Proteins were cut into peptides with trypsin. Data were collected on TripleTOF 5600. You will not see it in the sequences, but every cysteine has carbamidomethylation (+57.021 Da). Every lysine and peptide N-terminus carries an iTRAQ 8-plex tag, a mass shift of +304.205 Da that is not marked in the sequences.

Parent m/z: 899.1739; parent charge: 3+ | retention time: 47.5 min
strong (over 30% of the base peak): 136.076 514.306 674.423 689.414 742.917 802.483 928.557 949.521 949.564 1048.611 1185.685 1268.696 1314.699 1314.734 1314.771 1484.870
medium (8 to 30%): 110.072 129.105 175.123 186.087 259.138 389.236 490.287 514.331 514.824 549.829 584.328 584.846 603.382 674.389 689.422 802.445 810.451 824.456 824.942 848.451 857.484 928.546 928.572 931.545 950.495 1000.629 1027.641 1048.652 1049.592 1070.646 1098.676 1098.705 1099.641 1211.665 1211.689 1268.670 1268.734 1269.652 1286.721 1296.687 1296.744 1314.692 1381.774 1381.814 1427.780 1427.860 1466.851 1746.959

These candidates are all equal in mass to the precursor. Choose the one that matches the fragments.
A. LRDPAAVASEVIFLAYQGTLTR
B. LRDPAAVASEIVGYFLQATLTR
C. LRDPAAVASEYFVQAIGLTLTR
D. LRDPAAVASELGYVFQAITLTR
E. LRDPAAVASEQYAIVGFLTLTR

D - LRDPAAVASELGYVFQAITLTR. Totals of matched b and y ions: 8 for A, 12 for B, 9 for C, 18 for D and 9 for E.

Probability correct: 99%
Marked peaks: 1268.696 y11, 949.564 y8, 1048.611 y9, 1314.734 b10, 802.483 y7, 136.076 immonium Y, 674.423 y6, 928.557 b6, 742.917 b12(2+), 514.306 b7(2+), 1185.685 b9, 549.829 b8(2+), 1211.689 y10, 1296.744 b10-18, 1746.959 b14, 603.382 y5, 1381.774 y12, 689.422 b3, 1098.676 b8, 931.545 y8-18, 584.846 b9-17(2+), 1466.851 b12-18, 824.456 b13(2+), 259.138 y2-17